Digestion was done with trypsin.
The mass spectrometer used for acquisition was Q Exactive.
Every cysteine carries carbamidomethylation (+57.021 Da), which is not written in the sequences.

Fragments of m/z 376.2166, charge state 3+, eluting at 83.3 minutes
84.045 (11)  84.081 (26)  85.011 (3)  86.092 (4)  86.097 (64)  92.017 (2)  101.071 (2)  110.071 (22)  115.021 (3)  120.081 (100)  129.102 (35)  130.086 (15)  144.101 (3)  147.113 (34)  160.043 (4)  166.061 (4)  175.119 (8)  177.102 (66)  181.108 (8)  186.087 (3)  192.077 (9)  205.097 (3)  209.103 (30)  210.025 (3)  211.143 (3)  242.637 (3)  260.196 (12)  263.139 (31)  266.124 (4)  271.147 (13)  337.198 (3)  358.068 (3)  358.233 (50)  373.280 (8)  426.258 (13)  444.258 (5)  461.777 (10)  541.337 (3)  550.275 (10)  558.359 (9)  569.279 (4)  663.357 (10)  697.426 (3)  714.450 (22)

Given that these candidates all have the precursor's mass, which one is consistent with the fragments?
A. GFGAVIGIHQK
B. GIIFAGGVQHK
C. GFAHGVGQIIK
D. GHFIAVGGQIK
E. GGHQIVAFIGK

It is C, GFAHGVGQIIK. Match counts for b and y ions: 3 for A, 1 for B, 9 for C, 2 for D and 2 for E.

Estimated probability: 0.99
Fragment matches:
m/z 84.05: immonium Q-NH3
m/z 84.08: immonium K-NH3
m/z 86.10: immonium L/I
m/z 101.07: immonium Q
m/z 110.07: immonium H
m/z 120.08: immonium F
m/z 129.10: y1-H2O+
m/z 130.09: y1-NH3+
m/z 147.11: y1+
m/z 177.10: a2+
m/z 181.11: int(AH-CO)
m/z 186.09: int(GQ)
m/z 205.10: b2+
m/z 209.10: int(AH)
m/z 260.20: y2+
m/z 266.12: int(AHG)
m/z 373.28: y3+
m/z 426.26: y8++
m/z 461.78: y9++
m/z 541.34: y5-NH3+
m/z 558.36: y5+
m/z 569.28: b6+
m/z 697.43: y7-NH3+
m/z 714.45: y7+